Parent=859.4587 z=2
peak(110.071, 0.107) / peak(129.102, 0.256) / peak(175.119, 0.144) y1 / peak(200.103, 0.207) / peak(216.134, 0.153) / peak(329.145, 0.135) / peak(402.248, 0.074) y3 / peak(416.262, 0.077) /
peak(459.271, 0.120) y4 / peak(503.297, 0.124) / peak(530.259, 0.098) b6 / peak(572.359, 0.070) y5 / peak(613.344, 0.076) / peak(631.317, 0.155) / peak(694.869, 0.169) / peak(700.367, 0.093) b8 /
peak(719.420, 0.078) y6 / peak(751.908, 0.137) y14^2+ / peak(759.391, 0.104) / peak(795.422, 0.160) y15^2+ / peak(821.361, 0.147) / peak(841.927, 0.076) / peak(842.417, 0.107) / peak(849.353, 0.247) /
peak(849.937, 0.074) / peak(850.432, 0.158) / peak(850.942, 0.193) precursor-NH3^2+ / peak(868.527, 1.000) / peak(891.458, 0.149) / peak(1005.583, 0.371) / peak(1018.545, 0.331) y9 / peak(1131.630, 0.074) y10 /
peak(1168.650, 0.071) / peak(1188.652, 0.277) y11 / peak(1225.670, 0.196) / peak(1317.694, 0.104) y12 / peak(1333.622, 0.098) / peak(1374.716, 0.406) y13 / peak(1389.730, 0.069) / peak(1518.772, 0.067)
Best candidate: GASKGEGLGNQFLGNIR
Conf.: 99%
Modified residues: none; Monoisotopic mass: 1716.8907 Da; Mass error: +7.0 ppm; Backbone bonds with an ion: 12 of 16; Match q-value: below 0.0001; Protein match: Ribosome-binding ATPase YchF (ychF, F0RCS1); Residues: 77-93; Precursor neutral mass: 1716.903 Da

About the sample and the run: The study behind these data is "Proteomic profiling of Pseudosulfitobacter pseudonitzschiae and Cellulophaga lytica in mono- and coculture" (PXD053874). Species listed for the study: Cellulophaga lytica and Pseudosulfitobacter pseudonitzschiae. Conditions of this sample: material: cells from agar colonies; medium: RMAR agar (1.2% agar). Digestion enzyme: trypsin. MS2 spectra: HCD, acquired on Orbitrap Exploris 480.